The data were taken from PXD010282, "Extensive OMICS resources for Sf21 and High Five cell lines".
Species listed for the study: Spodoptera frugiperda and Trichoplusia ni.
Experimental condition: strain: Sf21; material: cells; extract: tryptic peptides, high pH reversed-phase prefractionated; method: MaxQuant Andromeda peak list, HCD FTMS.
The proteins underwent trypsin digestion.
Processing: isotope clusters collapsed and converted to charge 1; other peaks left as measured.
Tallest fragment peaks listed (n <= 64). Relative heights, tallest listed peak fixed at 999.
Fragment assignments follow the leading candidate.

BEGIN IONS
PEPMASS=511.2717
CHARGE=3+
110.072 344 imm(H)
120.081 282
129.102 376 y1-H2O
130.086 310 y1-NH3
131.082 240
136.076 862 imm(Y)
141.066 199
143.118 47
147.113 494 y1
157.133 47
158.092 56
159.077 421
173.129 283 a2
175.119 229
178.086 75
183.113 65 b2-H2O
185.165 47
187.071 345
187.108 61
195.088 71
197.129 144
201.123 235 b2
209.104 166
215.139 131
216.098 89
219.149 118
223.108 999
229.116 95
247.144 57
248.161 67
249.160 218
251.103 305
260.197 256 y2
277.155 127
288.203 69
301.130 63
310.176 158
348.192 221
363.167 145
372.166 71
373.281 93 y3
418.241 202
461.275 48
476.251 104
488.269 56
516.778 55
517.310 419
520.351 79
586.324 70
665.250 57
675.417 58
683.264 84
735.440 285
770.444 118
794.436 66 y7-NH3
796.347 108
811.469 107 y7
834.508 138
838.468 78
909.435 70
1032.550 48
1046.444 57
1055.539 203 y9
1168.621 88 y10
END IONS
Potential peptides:
1. LSYIDEHDSVILK (prob. 99%)
Modifications: none; Molecular formula: C69H110N16O23; Theoretical neutral mass: 1530.7930 Da; Precursor mass error: +0.2 ppm; Cleavages seen: 7 of 12; Order not fixed by the main ion series: L1-S2, D5-E6, H7-V10